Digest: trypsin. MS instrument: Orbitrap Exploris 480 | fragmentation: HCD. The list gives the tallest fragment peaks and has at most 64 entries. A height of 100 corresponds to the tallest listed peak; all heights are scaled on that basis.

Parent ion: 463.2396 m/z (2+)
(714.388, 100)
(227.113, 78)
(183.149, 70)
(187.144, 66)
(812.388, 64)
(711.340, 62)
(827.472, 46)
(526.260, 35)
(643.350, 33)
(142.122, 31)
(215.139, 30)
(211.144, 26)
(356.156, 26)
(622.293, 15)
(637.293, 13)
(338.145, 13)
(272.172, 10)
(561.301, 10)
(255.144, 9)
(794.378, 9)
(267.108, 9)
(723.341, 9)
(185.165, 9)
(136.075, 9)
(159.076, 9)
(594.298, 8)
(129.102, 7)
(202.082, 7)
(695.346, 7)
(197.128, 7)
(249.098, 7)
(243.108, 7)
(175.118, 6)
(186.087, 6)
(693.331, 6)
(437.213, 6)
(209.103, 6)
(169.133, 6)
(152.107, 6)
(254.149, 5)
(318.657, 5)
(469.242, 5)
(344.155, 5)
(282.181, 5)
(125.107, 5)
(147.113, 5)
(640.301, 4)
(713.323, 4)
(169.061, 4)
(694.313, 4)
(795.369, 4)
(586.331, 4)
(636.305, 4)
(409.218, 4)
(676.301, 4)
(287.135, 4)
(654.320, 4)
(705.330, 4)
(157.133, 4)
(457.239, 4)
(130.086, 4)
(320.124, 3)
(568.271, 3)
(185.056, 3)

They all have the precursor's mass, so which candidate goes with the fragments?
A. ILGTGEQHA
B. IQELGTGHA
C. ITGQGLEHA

Answer: C (ITGQGLEHA). The b and y ions that match come to 2 for A, 2 for B and 9 for C.

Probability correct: 99%
Fragment ions: internal-TG (159.08); internal-GQ (186.09); a2+ (187.14); b2-H2O+ (197.13); y2-H2O+ (209.10); b2+ (215.14); y2+ (227.11); internal-GQG (243.11); internal-EH-H2O (249.10); b3-H2O+ (254.15); internal-EH (267.11); internal-TGQ (287.14); y6-H2O++ (318.66); y3-H2O+ (338.15); internal-TGQG (344.16); y3+ (356.16); internal-GLEH (437.21); b5+ (457.24); y4+ (469.24); y5+ (526.26); y6-H2O+ (636.31); y6-NH3+ (637.29); y6+ (654.32); y7-H2O+ (693.33); y7-NH3+ (694.31); y7+ (711.34); y8-H2O+ (794.38); y8+ (812.39)